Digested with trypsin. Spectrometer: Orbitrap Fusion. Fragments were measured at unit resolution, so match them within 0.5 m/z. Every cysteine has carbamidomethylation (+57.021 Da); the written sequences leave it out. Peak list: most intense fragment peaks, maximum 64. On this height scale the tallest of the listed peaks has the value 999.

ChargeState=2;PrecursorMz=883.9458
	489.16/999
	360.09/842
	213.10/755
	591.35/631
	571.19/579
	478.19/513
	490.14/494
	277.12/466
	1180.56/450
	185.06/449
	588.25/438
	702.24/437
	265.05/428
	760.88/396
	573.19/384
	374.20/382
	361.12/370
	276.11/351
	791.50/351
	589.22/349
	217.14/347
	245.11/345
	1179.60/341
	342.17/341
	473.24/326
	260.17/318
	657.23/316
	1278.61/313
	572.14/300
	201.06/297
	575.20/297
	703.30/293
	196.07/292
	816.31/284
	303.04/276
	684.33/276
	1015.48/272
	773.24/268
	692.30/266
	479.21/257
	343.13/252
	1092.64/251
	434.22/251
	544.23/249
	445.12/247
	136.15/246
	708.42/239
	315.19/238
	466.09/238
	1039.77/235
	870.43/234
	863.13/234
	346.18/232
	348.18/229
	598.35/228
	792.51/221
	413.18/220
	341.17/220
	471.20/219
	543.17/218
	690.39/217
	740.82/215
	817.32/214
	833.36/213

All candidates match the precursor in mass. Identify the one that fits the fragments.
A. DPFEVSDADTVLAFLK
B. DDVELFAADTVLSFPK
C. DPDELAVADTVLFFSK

Chosen: A (DPFEVSDADTVLAFLK). Matching the b and y ions to the spectrum gives 12 for A, 7 for B and 3 for C.

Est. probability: 0.99
Ions assigned: 185.06 a2, 196.07 b2-NH3, 213.10 b2, 260.17 y2, 342.17 b3-H2O, 360.09 b3, 471.20 b4-H2O, 478.19 y4, 489.16 b4, 588.25 b5, 591.35 y5, 657.23 b6-H2O, 690.39 y6, 773.24 b7-NH3, 791.50 y7, 792.51 y7 isotope, 833.36 a8, 1092.64 y10, 1179.60 y11, 1278.61 y12